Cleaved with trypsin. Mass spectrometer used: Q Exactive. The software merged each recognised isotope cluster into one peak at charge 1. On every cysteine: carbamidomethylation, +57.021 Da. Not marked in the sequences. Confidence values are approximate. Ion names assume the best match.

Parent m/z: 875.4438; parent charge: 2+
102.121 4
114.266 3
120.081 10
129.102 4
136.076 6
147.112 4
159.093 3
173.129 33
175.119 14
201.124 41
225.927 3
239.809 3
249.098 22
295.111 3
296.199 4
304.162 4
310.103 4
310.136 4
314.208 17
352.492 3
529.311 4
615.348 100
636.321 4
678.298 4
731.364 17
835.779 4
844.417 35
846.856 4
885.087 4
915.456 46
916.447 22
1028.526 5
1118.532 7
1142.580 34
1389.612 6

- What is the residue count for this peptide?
  Its length is 15 residues.

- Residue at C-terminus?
  Arginine (R).

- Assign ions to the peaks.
  175.119 -> y1, 304.162 -> y2, 615.348 -> y5, 844.417 -> y7, 915.456 -> y8, 1142.580 -> y10, 201.124 -> b2, 314.208 -> b3, 296.199 -> b3-H2O, 173.129 -> a2, 295.111 -> internal FM(ox), 120.081 -> imm. F

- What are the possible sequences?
  TVLFM(ox)NLANDPTIER
Confidence in the match: almost certain

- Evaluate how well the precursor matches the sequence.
  The error is -2.1 ppm relative to the theoretical m/z of 875.4456.

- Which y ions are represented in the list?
  y1, y2, y5, y7, y8 and y10.